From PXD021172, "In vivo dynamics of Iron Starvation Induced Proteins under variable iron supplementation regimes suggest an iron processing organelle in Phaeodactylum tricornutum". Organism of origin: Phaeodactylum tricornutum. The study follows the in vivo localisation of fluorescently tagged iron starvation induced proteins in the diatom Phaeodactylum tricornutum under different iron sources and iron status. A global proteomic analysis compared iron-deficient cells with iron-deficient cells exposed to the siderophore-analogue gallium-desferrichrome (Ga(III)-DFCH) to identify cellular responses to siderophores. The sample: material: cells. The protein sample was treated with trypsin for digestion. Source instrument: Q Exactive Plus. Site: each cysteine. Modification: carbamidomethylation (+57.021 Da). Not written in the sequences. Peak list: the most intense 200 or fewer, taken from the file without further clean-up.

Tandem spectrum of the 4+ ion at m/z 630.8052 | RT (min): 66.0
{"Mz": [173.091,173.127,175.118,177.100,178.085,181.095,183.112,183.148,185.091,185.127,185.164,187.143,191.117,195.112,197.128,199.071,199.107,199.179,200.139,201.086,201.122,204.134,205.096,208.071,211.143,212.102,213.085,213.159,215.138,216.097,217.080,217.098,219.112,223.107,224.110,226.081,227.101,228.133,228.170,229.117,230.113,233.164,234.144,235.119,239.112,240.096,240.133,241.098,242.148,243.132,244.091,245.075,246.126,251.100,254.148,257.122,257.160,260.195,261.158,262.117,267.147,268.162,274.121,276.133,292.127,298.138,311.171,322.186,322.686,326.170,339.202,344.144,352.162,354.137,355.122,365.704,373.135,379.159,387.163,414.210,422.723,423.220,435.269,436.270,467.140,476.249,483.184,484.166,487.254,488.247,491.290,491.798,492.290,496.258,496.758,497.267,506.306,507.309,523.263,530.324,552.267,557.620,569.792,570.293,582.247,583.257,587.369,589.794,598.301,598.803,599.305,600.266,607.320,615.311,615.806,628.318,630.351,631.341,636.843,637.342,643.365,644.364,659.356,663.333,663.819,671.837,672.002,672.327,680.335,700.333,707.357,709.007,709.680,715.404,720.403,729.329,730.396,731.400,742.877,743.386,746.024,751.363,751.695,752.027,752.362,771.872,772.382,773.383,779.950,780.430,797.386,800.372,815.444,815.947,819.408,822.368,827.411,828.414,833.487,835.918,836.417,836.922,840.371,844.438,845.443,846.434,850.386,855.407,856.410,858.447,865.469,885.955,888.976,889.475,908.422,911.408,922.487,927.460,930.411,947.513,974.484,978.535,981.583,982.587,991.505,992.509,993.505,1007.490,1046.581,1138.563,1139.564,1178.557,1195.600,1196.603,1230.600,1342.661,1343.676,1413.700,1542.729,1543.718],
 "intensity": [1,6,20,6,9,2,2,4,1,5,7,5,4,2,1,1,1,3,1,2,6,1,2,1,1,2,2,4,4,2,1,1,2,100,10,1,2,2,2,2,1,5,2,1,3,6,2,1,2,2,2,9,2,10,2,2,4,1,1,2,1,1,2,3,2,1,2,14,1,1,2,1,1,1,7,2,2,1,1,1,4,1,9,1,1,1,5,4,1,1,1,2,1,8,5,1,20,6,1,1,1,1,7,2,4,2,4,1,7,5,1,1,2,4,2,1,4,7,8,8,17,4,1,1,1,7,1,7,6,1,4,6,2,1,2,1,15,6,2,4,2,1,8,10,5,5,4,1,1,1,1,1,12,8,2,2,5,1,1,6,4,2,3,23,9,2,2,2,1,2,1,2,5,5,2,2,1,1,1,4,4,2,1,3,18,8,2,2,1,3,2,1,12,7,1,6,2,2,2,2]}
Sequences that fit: {"SYQQDEVKEAFGFFNSHAIFR": "confident"}
Chemical formula: C116H162N30O34; Intensity explained: 60%; Cleavages seen: 17 of 20; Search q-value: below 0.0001; From protein: Phosphatidylinositol-specific phospholipase C X domain-containing protein (PTTT1_LOCUS50183, A0A8J9SIT8); Position in protein: 233-253; Order not shown by the fragments: S1-Y2, D5-V7
Matched peaks: internal-EA-CO (173.091); y1 (175.118); internal-FG-CO (177.100); internal-AI (185.127); internal-AF-CO (191.117); internal-EA (201.086); internal-EV-CO (201.122); internal-FG (205.096); internal-QD-CO (216.097); internal-DE-CO (217.080); internal-AF (219.112); a2 (223.107); a2 M+1 (224.110); internal-VK (228.170); internal-EV (229.117); internal-IF-CO (233.164); internal-QD (244.091); internal-DE (245.075); b2 (251.100); internal-QQ (257.122); internal-IF (261.158); internal-FN (262.117); internal-AFG (276.133); internal-YQ (292.127); y2 (322.186); internal-DEV (344.144); internal-FGF (352.162); internal-QDE-H2O (355.122); y6++ (365.704); internal-QDE (373.135); b3 (379.159); y7-NH3++ (414.210); y7++ (422.723); y3 (435.269); y3 M+1 (436.270); internal-KEAF (476.249); y8-H2O++ (487.254); y8++ (496.258); y8++ M+1 (496.758); y4 (506.306); y4 M+1 (507.309); y14+++ (557.620); y9++ (569.792); y9++ M+1 (570.293); y10++ (598.301); y10++ M+1 (598.803); y10++ M+2 (599.305); y5 (643.365); y5 M+1 (644.364); y11++ (671.837); y12++ (707.357); y6 (730.396); y6 M+1 (731.400); y13++ (771.872); y7-NH3 (827.411); y7-NH3 M+1 (828.414); y14++ (835.918); y14++ M+1 (836.417); y14++ M+2 (836.922); y7 (844.438); y7 M+1 (845.443); b16-H2O++ (930.411); y8-NH3 (974.484); y8 (991.505); y8 M+1 (992.509); y8 M+2 (993.505); y17++ (1007.490); y9 (1138.563); y9 M+1 (1139.564); y10 (1195.600); y10 M+1 (1196.603); y11 (1342.661); y11 M+1 (1343.676); y12 (1413.700); y13 (1542.729)